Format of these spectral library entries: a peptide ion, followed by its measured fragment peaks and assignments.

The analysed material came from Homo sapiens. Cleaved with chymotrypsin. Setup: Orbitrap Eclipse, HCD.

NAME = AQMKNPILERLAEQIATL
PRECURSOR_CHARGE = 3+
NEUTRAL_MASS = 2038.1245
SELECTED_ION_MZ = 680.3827
129.102 ... 9
132.101 ... 7 [y1]
133.086 ... 3
145.097 ... 3
173.091 ... 7
181.562 ... 9
183.076 ... 4 [b2-NH3]
187.143 ... 3
200.102 ... 21 [b2]
215.138 ... 5 [y2-H2O]
233.149 ... 25 [y2]
243.133 ... 3
260.142 ... 10
286.175 ... 11 [y3-H2O]
331.143 ... 5 [b3]
374.184 ... 3 [int(MKN)]
378.215 ... 5
481.026 ... 2
502.380 ... 7
550.290 ... 3
555.262 ... 2 [b5-H2O]
556.253 ... 3 [b5-NH3]
573.280 ... 14 [b5]
591.329 ... 3 [b10²⁺]
598.307 ... 3
609.515 ... 3
627.535 ... 6
647.872 ... 2 [b11²⁺]
662.418 ... 100
683.385 ... 4 [b12²⁺]
699.398 ... 2
712.396 ... 5
712.886 ... 3
747.907 ... 14 [b13²⁺]
748.411 ... 15 [b13²⁺ isotope]
756.424 ... 8
756.923 ... 10
767.910 ... 2
782.440 ... 3 [y14-NH3²⁺]
783.424 ... 3 [b7]
798.448 ... 4
802.925 ... 3 [b14-H2O²⁺]
803.423 ... 5 [b14-NH3²⁺]
803.926 ... 5 [b14-NH3²⁺ isotope]
811.939 ... 40 [b14²⁺]
813.454 ... 4
840.459 ... 8
854.478 ... 5
868.477 ... 9 [b15²⁺]
904.002 ... 4 [b16²⁺]
922.530 ... 3
928.079 ... 3
954.535 ... 3 [b17²⁺]
1050.596 ... 7
1135.698 ... 3
1136.666 ... 4
1163.664 ... 4
1164.653 ... 10
1165.636 ... 4
1234.717 ... 7
1277.693 ... 4 [b11-NH3]
1278.713 ... 4
1348.737 ... 4 [b12-NH3]
1423.771 ... 3
//
Probability correct: 0.99

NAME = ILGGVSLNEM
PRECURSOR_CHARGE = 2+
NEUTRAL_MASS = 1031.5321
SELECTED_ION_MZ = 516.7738
120.081 ... 8
133.031 ... 21
136.075 ... 12
150.058 ... 83 [y1]
167.081 ... 12
173.128 ... 16
187.108 ... 6
199.180 ... 88 [a2]
201.123 ... 16
213.087 ... 12
214.118 ... 11 [int(GGV)]
216.098 ... 14
225.098 ... 9
226.082 ... 17
227.175 ... 40 [b2]
228.134 ... 20 [int(LGG)]
229.155 ... 100
243.080 ... 7
244.093 ... 39
261.090 ... 64 [y2-H2O]
279.101 ... 9 [y2]
282.181 ... 9
283.140 ... 11
296.197 ... 9
297.156 ... 14 [int(SLN-H2O)]
299.208 ... 26
301.151 ... 12 [int(GGVS)]
315.167 ... 19 [int(SLN)]
327.203 ... 37 [int(LGGV)]
341.219 ... 17 [b4]
351.204 ... 11
357.122 ... 8
357.175 ... 9 [int(LNE)]
368.231 ... 8
375.135 ... 7 [y3-H2O]
376.118 ... 12 [y3-NH3]
386.241 ... 10
393.144 ... 11 [y3]
395.266 ... 7
396.224 ... 21
409.282 ... 8
410.240 ... 24
412.293 ... 26 [a5]
414.235 ... 17 [int(VSLN)]
427.183 ... 7
428.250 ... 8
440.288 ... 15 [b5]
444.210 ... 16 [int(SLNE)]
464.287 ... 7
481.316 ... 8
482.300 ... 8
499.325 ... 12 [a6]
509.309 ... 22 [b6-H2O]
523.325 ... 10
527.319 ... 23 [b6]
539.799 ... 11
576.234 ... 9 [y5-NH3]
612.410 ... 7 [a7]
640.296 ... 7
640.406 ... 7 [b7]
657.322 ... 14
672.327 ... 7
754.446 ... 11 [b8]
883.490 ... 6 [b9]
//
Probability correct: 0.99

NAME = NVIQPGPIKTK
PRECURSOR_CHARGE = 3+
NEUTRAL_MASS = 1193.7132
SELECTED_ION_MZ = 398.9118
120.081 ... 21
127.086 ... 21
129.102 ... 100 [y1-H2O]
130.086 ... 9 [y1-NH3]
131.118 ... 22
132.102 ... 9
136.076 ... 29
141.102 ... 23
147.113 ... 10 [y1]
155.082 ... 19
166.086 ... 7
169.097 ... 22
173.128 ... 8
182.081 ... 8
183.113 ... 38
183.149 ... 20
185.165 ... 8
186.124 ... 87 [a2]
201.123 ... 47
206.940 ... 9
209.092 ... 7
211.144 ... 7
214.119 ... 22 [b2]
225.124 ... 12
226.118 ... 9
230.150 ... 9 [y2-H2O]
240.170 ... 11
242.150 ... 18
248.161 ... 16 [y2]
252.134 ... 7 [int(PGP)]
265.155 ... 11
268.166 ... 8 [int(GPI)]
283.177 ... 8
293.150 ... 16
310.179 ... 8 [b3-NH3]
327.203 ... 8 [b3]
335.084 ... 8
337.223 ... 22
339.240 ... 10 [int(PIK)]
343.190 ... 16
358.244 ... 8 [y3-H2O]
365.219 ... 14 [int(PGPI)]
368.218 ... 33
370.737 ... 19 [y7²⁺]
376.256 ... 20 [y3]
381.045 ... 9
382.220 ... 11
403.753 ... 11
408.746 ... 12
417.751 ... 21
425.761 ... 24 [y8-H2O²⁺]
426.256 ... 31 [y8-NH3²⁺]
483.297 ... 7
489.341 ... 8 [y4]
493.313 ... 13 [int(PGPIK)]
510.314 ... 10
558.340 ... 9
586.392 ... 26 [y5]
607.330 ... 12
624.358 ... 14
638.375 ... 15
643.413 ... 28 [y6]
735.425 ... 32
740.466 ... 81 [y7]
//
Probability correct: 0.99